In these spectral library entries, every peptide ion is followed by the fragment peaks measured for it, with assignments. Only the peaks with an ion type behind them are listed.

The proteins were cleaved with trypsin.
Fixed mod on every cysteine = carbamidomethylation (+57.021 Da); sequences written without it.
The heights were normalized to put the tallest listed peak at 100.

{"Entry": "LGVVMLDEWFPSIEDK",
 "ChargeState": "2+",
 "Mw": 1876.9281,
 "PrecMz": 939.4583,
 "mz_array": [270.19,369.26,373.17,391.19,500.29,511.26,591.30,688.35,835.43,1021.49,1150.53,1265.58],
 "intensity_array": [21,12,15,24,12,9,9,100,46,24,10,15],
 "annotation": ["b3","b4","y3-H2O","y3","b5","y8^2+","y5","y6","y7","y8","y9","y10"]}
Match confidence: 0.99

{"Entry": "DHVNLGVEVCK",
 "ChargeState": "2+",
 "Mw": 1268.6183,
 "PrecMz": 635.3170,
 "mz_array": [110.07,129.10,130.09,133.04,143.12,147.11,171.11,200.14,225.10,228.13,235.08,253.09,307.14,352.16,406.21,466.20,918.47,1017.53],
 "intensity_array": [9,21,9,10,7,27,7,10,10,30,8,100,28,21,7,11,22,10],
 "annotation": ["imm H","y1-H2O","y1-NH3","imm C(cam)","int(LG-CO)","y1","int(LG)","int(NL-CO)","a2","int(NL)","b2-H2O","b2","y2","b3","y3","b4","y8","y9"]}
Match confidence: 0.99

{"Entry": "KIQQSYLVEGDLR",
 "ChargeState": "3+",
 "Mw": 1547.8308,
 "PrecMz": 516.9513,
 "mz_array": [136.08,175.12,201.12,216.10,229.12,242.15,257.12,271.18,288.20,302.10,370.25,460.25,567.32,571.28,585.34,589.29,688.36,720.41,730.39,748.40,801.45,833.49,844.45,861.48],
 "intensity_array": [58,20,8,2,3,2,2,9,100,2,3,27,8,10,13,62,37,2,3,26,10,4,2,21],
 "annotation": ["imm Y","y1","int(VE-CO)","int(QS)","int(VE)","int(IQ)","int(QQ)","y2-NH3","y2","int(EGD)","b3","y4","b5-H2O","y5-H2O","b5","y5","y6","a6","b6-H2O","b6","y7","a7","b7-NH3","b7"]}
Match confidence: 0.99